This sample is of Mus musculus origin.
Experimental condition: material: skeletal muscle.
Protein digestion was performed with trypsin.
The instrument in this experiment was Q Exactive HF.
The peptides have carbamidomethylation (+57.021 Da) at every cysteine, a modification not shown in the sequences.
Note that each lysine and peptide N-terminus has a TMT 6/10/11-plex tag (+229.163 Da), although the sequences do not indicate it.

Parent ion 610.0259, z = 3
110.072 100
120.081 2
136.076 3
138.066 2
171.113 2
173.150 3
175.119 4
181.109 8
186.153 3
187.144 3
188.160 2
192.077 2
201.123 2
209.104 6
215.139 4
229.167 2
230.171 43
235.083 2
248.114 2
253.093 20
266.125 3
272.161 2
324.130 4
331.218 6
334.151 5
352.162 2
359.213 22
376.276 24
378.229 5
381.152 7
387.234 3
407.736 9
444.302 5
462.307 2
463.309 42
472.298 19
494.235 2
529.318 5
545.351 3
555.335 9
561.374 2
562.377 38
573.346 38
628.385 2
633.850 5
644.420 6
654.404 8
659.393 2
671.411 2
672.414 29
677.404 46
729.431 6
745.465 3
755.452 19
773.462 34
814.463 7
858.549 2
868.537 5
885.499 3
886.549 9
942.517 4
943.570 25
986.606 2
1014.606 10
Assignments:
110.072 → imm H
677.404 → y4
230.171 → cleaved tag
463.309 → y2
573.346 → b3
562.377 → y3
773.462 → b5
672.414 → b4
943.570 → b7
376.276 → y1
359.213 → b1
253.093 → internal HD
755.452 → b5-H2O
472.298 → b2
1014.606 → b8
555.335 → b3-H2O
886.549 → b6
407.736 → y5 2+
181.109 → internal AH-CO
654.404 → b4-H2O
814.463 → y5
381.152 → internal GAHD
331.218 → a1
209.104 → internal AH
644.420 → a4
868.537 → b6-H2O
444.302 → a2
633.850 → b10 2+
942.517 → y7
324.130 → internal AHD
215.139 → internal IT
266.125 → internal GAH
187.144 → internal IT-CO
745.465 → a5
545.351 → a3
885.499 → y6
858.549 → a6
171.113 → internal LG
201.123 → internal TV
272.161 → internal TLG
659.393 → y4-H2O
986.606 → a8
352.162 → internal HDV
Putative peptide: EITVTLGAHDVSK
Conf.: 99%
Modifications: only the fixed ones
Molecular formula: C75[13C]8H140N18[15N]2O25
Precursor mass error: +2.8 ppm
Matched intensity: 91%
Bonds covered: 12 of 12
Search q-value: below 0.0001
Observed mass: 1827.056 Da